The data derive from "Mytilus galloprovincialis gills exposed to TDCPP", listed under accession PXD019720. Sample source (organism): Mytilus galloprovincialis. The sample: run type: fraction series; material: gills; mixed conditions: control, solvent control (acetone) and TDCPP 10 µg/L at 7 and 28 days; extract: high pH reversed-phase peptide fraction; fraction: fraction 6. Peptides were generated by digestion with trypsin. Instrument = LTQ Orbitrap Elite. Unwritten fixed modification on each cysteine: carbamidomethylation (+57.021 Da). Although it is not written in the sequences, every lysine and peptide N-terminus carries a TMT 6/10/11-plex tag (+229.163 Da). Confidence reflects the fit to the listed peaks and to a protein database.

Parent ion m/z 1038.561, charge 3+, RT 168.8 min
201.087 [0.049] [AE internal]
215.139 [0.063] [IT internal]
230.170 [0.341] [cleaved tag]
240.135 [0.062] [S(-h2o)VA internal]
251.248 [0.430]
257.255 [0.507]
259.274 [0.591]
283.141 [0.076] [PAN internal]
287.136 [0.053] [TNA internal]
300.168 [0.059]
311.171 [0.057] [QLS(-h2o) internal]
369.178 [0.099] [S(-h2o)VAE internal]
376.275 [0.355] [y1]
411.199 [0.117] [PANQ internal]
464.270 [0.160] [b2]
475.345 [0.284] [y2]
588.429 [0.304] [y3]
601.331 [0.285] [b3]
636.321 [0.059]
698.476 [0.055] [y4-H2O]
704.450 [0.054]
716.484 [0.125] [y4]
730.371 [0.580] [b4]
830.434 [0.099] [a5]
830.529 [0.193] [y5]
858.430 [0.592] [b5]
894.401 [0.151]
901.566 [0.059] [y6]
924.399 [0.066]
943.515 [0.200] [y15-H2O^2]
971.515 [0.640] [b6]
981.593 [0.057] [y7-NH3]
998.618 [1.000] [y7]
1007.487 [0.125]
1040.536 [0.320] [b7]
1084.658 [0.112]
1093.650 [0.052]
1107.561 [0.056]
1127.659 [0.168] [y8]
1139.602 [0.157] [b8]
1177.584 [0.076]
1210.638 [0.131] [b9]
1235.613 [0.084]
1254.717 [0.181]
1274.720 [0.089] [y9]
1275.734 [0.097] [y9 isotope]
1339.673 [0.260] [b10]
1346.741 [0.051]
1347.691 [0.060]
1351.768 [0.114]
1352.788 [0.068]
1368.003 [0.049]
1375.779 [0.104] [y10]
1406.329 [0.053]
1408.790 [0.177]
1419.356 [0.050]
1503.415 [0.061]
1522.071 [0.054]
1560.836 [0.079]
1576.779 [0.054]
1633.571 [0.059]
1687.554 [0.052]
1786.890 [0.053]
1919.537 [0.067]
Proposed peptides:
* AYHEQLS(-h2o)VAEITNATFEPANQLVK | 90%
PTMs: dehydration on S7
Bond coverage: 19 of 23
Protein's organism: Mytilus galloprovincialis
Neutral mass: 3112.661 Da
Order taken from the database: A1-Y2, I11-A14